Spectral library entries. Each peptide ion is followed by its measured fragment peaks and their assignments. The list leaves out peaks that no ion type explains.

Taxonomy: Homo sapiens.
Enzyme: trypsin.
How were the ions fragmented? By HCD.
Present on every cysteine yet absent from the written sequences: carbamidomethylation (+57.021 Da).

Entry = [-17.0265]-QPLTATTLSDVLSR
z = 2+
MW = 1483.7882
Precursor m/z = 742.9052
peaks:
991.543 -> 999 y9; 405.214 -> 984 b4-H2O; 890.495 -> 580 y8; 676.363 -> 559 y6; 476.251 -> 504 b5-H2O
789.447 -> 446 y7; 1062.580 -> 393 y10; 423.224 -> 354 b4; 474.304 -> 254 y4; 262.151 -> 230 y2
209.092 -> 188 b2; 375.235 -> 159 y3; 589.331 -> 156 y5; 494.262 -> 142 b5; 294.181 -> 128 a3
175.119 -> 121 y1; 678.347 -> 120 b7-H2O; 1044.567 -> 108 y10-H2O; 595.308 -> 92 b6; 181.097 -> 87 a2
577.302 -> 81 b6-H2O; 1163.635 -> 80 y11; 256.130 -> 76 int TAT-H2O; 973.531 -> 63 y9-H2O; 791.435 -> 57 b8-H2O
274.140 -> 56 int TAT; 395.229 -> 55 y7²⁺
$$$$
Posterior probability: 99%

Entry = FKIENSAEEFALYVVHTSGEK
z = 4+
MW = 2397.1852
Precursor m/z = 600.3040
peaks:
120.081 -> 999 imm. F; 757.384 -> 327 y7; 856.453 -> 294 y8; 1019.516 -> 291 y9; 658.315 -> 278 y6
510.262 -> 263 y9²⁺; 102.055 -> 250 imm. E; 136.076 -> 234 imm. Y; 129.103 -> 203 y1-H2O; 566.804 -> 174 y10²⁺
602.322 -> 163 y11²⁺; 521.257 -> 141 y5; 219.113 -> 109 int FA; 157.134 -> 103 int AL-CO; 1048.494 -> 98 b9
249.124 -> 94 int EF-CO; 1132.599 -> 94 y10; 675.857 -> 94 y12²⁺; 719.374 -> 93 b6; 259.093 -> 90 int EE
277.155 -> 87 int LY; 249.160 -> 81 int LY-CO; 191.118 -> 78 int FA-CO; 277.119 -> 78 int EF; 428.730 -> 78 y8²⁺
919.455 -> 77 b8; 235.144 -> 74 int YV-CO; 790.408 -> 73 b7; 332.196 -> 67 int FAL; 348.192 -> 66 int ALY
740.372 -> 65 y13²⁺; 276.171 -> 64 b2; 185.129 -> 64 int AL; 420.207 -> 62 y4; 241.082 -> 60 int EE-H2O
147.113 -> 60 y1; 263.139 -> 60 int YV; 348.156 -> 59 int EFA; 379.196 -> 59 y7²⁺; 231.098 -> 59 int EE-CO
702.352 -> 54 b6-NH3; 1203.638 -> 52 y11; 701.363 -> 50 b6-H2O; 351.184 -> 49 b6-H2O²⁺
$$$$
Posterior probability: 99%

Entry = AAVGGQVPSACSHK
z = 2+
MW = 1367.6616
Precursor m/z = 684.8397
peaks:
786.358 -> 999 y7; 1127.526 -> 198 y11; 885.428 -> 178 y8; 342.178 -> 147 int VGGQ; 243.109 -> 145 int GGQ
484.252 -> 126 b6; 143.082 -> 105 b2; 133.043 -> 98 imm. C(cam); 129.103 -> 92 y1-H2O; 147.113 -> 90 y1
197.129 -> 87 int VP; 1070.507 -> 72 y10; 768.348 -> 69 y7-H2O; 242.150 -> 68 b3; 186.088 -> 63 int GQ
130.087 -> 58 y1-NH3; 583.323 -> 57 b7; 640.309 -> 54 y13-H2O²⁺; 371.203 -> 45 y3; 531.232 -> 44 y4
115.087 -> 43 a2; 689.305 -> 42 y6; 110.072 -> 38 imm. H; 299.172 -> 31 b4; 157.097 -> 31 int VG
143.118 -> 29 int AV-CO; 456.256 -> 28 a6; 356.191 -> 28 b5; 602.274 -> 27 y5; 284.171 -> 26 y2
256.129 -> 26 int PSA; 228.135 -> 25 int QV; 171.114 -> 23 int AV
$$$$
Posterior probability: 99%

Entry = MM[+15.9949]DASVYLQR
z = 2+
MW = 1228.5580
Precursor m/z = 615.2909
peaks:
951.498 -> 999 y8; 765.432 -> 561 y6; 836.472 -> 323 y7; 579.331 -> 294 y4; 175.121 -> 249 y1
394.114 -> 242 b3; 583.296 -> 205 precursor-CH4SO²⁺; 279.087 -> 199 b2; 678.397 -> 194 y5; 136.077 -> 180 imm. Y
416.265 -> 134 y3; 215.086 -> 133 b2-CH4SO; 242.153 -> 121 int LQ; 263.072 -> 105 int M[+15.9949]D; 1098.536 -> 85 y9
303.181 -> 80 y2; 330.115 -> 73 b3-CH4SO; 465.152 -> 67 b4; 334.109 -> 42 int M[+15.9949]DA; 933.492 -> 36 y8-H2O
$$$$
Posterior probability: 95%

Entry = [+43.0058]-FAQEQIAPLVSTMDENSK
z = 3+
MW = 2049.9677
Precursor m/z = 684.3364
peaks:
911.380 -> 999 y8; 120.082 -> 903 imm. F; 163.087 -> 786 a1; 191.083 -> 729 b1; 723.303 -> 447 y6
230.115 -> 409 y4-H2O²⁺; 1010.455 -> 372 y9; 1220.601 -> 361 y11; 310.214 -> 355 int PLV; 519.225 -> 326 b4
147.114 -> 312 y1; 592.258 -> 310 y5; 262.120 -> 305 b2; 760.367 -> 263 b6; 129.103 -> 246 y1-H2O
477.231 -> 238 y4; 824.349 -> 237 y7; 101.072 -> 223 imm. Q; 610.792 -> 214 y11²⁺; 348.189 -> 194 y3
647.279 -> 181 b5; 130.087 -> 168 y1-NH3; 386.167 -> 101 int QEQ; 390.179 -> 99 b3; 457.205 -> 99 int AQEQ
$$$$
Posterior probability: 99%